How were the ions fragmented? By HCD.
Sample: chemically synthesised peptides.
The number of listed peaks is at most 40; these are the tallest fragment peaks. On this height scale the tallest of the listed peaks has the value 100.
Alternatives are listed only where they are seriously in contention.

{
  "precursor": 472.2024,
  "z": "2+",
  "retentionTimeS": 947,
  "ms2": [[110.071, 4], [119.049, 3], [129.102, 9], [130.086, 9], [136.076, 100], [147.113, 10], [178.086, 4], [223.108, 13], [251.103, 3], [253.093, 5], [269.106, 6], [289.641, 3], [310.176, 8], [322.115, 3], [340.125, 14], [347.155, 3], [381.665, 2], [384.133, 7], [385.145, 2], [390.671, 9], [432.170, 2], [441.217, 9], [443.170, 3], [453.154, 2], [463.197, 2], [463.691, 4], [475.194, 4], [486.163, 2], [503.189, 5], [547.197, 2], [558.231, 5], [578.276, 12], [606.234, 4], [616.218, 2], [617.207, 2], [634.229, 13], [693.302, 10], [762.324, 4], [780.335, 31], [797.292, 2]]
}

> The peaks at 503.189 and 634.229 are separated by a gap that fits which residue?
Difference 131.040, in line with methionine (M) (residue mass 131.040).

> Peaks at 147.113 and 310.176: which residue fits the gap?
Taking the difference yields 163.063, in agreement with tyrosine (Y), residue mass 163.063.

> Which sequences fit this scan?
YSDHMYK, 99%

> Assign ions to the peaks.
110.07 -> imm(H), 129.10 -> y1-H2O, 130.09 -> y1-NH3, 136.08 -> imm(Y), 147.11 -> y1, 223.11 -> a2, 251.10 -> b2, 253.09 -> internal DH, 269.11 -> internal HM, 289.64 -> y4²⁺, 310.18 -> y2, 322.12 -> internal SDH-H2O, 340.13 -> internal SDH, 347.16 -> y5²⁺, 381.67 -> y6-H2O²⁺, 384.13 -> internal DHM, 390.67 -> y6²⁺, 432.17 -> internal HMY, 441.22 -> y3, 463.20 -> precursor-H2O²⁺, 463.69 -> precursor-NH3²⁺, 475.19 -> a4, 503.19 -> b4, 547.20 -> internal DHMY, 578.28 -> y4, 606.23 -> a5, 616.22 -> b5-H2O, 634.23 -> b5, 693.30 -> y5, 762.32 -> y6-H2O, 780.34 -> y6, 797.29 -> b6